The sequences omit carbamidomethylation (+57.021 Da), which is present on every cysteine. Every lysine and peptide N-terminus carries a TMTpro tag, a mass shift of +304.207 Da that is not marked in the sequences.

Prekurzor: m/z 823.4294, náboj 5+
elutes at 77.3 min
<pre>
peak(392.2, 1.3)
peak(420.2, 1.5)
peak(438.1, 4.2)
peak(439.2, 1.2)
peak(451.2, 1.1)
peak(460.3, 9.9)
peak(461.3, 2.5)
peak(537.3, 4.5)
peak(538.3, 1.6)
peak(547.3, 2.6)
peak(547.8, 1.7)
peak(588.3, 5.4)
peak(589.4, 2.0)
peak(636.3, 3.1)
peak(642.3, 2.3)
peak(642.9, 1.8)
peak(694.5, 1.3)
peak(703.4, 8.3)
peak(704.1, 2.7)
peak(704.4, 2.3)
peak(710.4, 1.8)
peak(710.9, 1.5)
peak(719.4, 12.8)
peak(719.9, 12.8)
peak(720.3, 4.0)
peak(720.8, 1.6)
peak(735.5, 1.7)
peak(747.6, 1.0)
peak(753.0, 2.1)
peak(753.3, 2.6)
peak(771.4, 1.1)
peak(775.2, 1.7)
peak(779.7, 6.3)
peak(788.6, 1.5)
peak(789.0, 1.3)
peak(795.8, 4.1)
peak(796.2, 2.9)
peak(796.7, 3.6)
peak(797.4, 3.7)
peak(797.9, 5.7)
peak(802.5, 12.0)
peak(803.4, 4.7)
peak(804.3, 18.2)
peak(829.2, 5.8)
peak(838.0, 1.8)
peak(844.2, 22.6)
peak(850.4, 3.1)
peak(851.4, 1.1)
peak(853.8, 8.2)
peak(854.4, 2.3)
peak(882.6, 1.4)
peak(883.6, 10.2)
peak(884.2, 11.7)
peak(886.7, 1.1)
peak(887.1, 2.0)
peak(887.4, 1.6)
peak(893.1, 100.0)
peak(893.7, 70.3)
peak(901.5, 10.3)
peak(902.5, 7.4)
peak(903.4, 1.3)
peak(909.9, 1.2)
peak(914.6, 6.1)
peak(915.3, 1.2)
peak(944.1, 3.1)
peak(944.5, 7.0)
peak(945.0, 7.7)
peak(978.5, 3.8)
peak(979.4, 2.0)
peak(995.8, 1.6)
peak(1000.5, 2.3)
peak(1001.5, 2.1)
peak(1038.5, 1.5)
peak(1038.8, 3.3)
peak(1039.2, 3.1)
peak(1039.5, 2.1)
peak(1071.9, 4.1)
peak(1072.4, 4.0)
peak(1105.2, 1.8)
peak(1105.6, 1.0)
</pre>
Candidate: SKPGDPALVLTN[Deamidated]GHCVESGFPGPGEVVVDQPSTR
Estimated confidence: likely
Precursor neutral mass: 4112.111 Da
Peak assignments:
mz,ion
460.3,y4
461.3,y4 iso1
547.3,b5++
588.3,y5
589.4,y5 iso1
703.4,y6
719.4,y14++
802.5,y7
803.4,y7 iso1
844.2,b19+++ or b11++
893.1,b20+++
893.7,a3
901.5,y8
902.5,y8 iso1
1000.5,y9

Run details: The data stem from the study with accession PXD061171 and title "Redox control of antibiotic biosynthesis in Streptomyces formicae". Species: Streptomyces formicae. The sample: material: whole-cell biomass; medium: SFM agar; time: 5 days growth. The proteins were cleaved with trypsin. MS instrument: Orbitrap Eclipse | fragmentation: CID. Fragment masses are of low resolution, good to about 0.5 m/z.